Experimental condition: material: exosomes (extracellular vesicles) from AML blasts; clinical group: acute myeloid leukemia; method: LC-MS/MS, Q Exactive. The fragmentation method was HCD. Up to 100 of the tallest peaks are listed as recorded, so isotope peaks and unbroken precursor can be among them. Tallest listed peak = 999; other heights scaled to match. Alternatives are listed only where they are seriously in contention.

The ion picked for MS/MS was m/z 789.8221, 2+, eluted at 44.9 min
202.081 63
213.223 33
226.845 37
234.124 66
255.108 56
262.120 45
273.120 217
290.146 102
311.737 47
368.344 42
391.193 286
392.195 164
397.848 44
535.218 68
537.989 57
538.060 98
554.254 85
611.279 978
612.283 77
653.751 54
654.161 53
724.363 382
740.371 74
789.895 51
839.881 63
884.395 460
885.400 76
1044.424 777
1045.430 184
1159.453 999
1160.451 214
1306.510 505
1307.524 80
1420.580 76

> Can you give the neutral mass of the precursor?
1577.630 Da [(m/z − 1.00728) × 2].

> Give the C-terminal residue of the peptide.
Arginine, written R.

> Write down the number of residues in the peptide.
13 residues in total.

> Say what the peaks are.
mz,ion
202.081,SN internal
234.124,NF-CO internal
255.108,b3-H2O
262.120,NF internal
273.120,b3
290.146,y2
391.193,y3
392.195,y3 isotope
535.218,b5
554.254,y4
611.279,y5
612.283,y5 isotope
724.363,y6
884.395,y7
885.400,y7 isotope
1044.424,y8
1045.430,y8 isotope
1159.453,y9
1160.451,y9 isotope
1306.510,y10
1307.524,y10 isotope

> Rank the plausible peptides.
1. ASNFDC[+57.0215]C[+57.0215]LGYTDR: confident

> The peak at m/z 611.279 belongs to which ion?
m/z 611.279, ion y5, the last 5 residues (GYTDR), charge 1+.

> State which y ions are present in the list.
y2, y3, y4, y5, y6, y7, y8, y9 and y10.

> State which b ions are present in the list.
b3 and b5.